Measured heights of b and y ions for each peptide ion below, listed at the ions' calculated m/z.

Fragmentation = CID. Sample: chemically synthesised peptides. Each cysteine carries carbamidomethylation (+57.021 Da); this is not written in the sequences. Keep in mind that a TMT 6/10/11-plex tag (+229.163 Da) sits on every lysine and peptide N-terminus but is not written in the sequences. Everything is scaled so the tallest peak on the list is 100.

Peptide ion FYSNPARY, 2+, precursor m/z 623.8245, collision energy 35
909.467, 29 "b6"
870.410, 47 "y7"
838.430, 3 "b5"
741.377, 100 "b4"
707.347, 23 "y6"
627.334, 5 "b3"
540.302, 21 "b2"
533.288, 95 "b7(2+)"
506.272, 18 "y4"
409.219, 1 "y3"
377.239, 21 "b1"
338.182, 3 "y2"

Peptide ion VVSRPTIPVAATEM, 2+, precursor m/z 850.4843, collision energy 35
1421.868, 3 "b12"
1371.730, 13 "y13"
1320.820, 11 "b11"
1272.662, 7 "y12"
1249.783, 10 "b10"
1185.630, 2 "y11"
1178.746, 13 "b9"
1029.529, 3 "y10"
982.625, 29 "b7"
869.541, 4 "b6"
831.428, 2 "y8"
775.959, 100 "b13(2+)"
768.493, 5 "b5"
718.344, 15 "y7"
711.438, 47 "b12(2+)"
686.369, 1 "y13(2+)"
671.440, 8 "b4"
660.914, 36 "b11(2+)"
625.395, 26 "b10(2+)"
589.877, 13 "b9(2+)"
540.342, 8 "b8(2+)"
522.223, 1 "y5"
515.339, 3 "b3"
491.816, 3 "b7(2+)"
428.307, 4 "b2"
380.149, 1 "y3"
329.239, 7 "b1"

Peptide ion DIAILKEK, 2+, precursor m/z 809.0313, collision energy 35
1272.865, 14 "y7"
1241.787, 19 "b7"
1159.781, 18 "y6"
1112.744, 14 "b6"
1088.744, 13 "y5"
975.660, 27 "y4"
862.576, 24 "y3"
755.486, 17 "b5"
642.402, 26 "b4"
636.936, 100 "y7(2+)"
621.397, 12 "b7(2+)"
580.394, 6 "y6(2+)"
556.876, 5 "b6(2+)"
544.876, 3 "y5(2+)"
529.318, 24 "b3"
505.318, 9 "y2"
488.334, 4 "y4(2+)"
458.281, 11 "b2"
376.276, 14 "y1"
345.197, 17 "b1"

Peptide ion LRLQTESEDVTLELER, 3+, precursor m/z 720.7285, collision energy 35
1400.758, 1 "b10"
1319.633, 2 "y11"
1301.690, 3 "b9"
1190.590, 8 "y10"
1186.663, 2 "b8"
1103.558, 4 "y9"
1057.620, 1 "b7"
993.533, 26 "b15(2+)"
974.515, 14 "y8"
970.588, 9 "b6"
929.012, 6 "b14(2+)"
909.466, 19 "y15(2+)"
872.470, 43 "b13(2+)"
859.488, 32 "y7"
841.546, 4 "b5"
831.415, 1 "y14(2+)"
807.949, 14 "b12(2+)"
774.873, 4 "y13(2+)"
760.420, 25 "y6"
751.407, 25 "b11(2+)"
740.498, 4 "b4"
710.844, 6 "y12(2+)"
700.883, 34 "b10(2+)"
660.320, 12 "y11(2+)"
659.372, 19 "y5"
651.349, 100 "b9(2+)"
612.439, 7 "b3"
595.799, 4 "y10(2+)"
593.835, 18 "b8(2+)"
552.283, 2 "y9(2+)"
546.288, 8 "y4"
529.314, 9 "b7(2+)"
499.355, 3 "b2"
485.798, 14 "b6(2+)"
430.248, 2 "y7(2+)"
421.276, 2 "b5(2+)"
417.246, 11 "y3"
370.753, 2 "b4(2+)"
343.254, 10 "b1"
330.190, 1 "y5(2+)"
250.181, 1 "b2(2+)"

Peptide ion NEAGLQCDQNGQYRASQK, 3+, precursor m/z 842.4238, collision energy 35
1416.637, 1 "b11"
1408.749, 3 "y10"
1359.616, 2 "b10"
1280.691, 1 "y9"
1245.573, 2 "b9"
1166.648, 3 "y8"
1117.515, 44 "b8"
1091.529, 10 "y17(2+)"
1075.498, 6 "b17(2+)"
1027.008, 32 "y16(2+)"
1011.468, 2 "b16(2+)"
1002.488, 4 "b7"
991.489, 19 "y15(2+)"
981.568, 2 "y6"
967.952, 2 "b15(2+)"
962.978, 3 "y14(2+)"
932.434, 5 "b14(2+)"
906.436, 9 "y13(2+)"
818.505, 2 "y5"
762.392, 5 "y11(2+)"
714.398, 13 "b5"
704.878, 100 "y10(2+)"
662.403, 12 "y4"
640.849, 2 "y9(2+)"
601.314, 11 "b4"
591.366, 8 "y3"
583.828, 5 "y8(2+)"
544.293, 8 "b3"
504.334, 3 "y2"
491.288, 2 "y6(2+)"
473.256, 15 "b2"
376.276, 5 "y1"
344.213, 7 "b1"

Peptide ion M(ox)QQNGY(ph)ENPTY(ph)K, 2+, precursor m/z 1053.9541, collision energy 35
1731.632, 8 "b11"
1730.703, 1 "y11"
1488.603, 5 "b10"
1474.585, 15 "y9"
1387.555, 2 "b9"
1360.542, 23 "y8"
1303.521, 7 "y7"
1290.502, 55 "b8"
1176.459, 30 "b7"
1047.417, 1 "b6"
931.449, 44 "y5"
817.406, 100 "y4"
804.387, 5 "b5"
747.366, 19 "b4"
737.796, 10 "y9(2+)"
720.353, 6 "y3"
633.323, 14 "b3"
619.305, 18 "y2"
505.264, 12 "b2"
377.206, 11 "b1"
376.276, 32 "y1"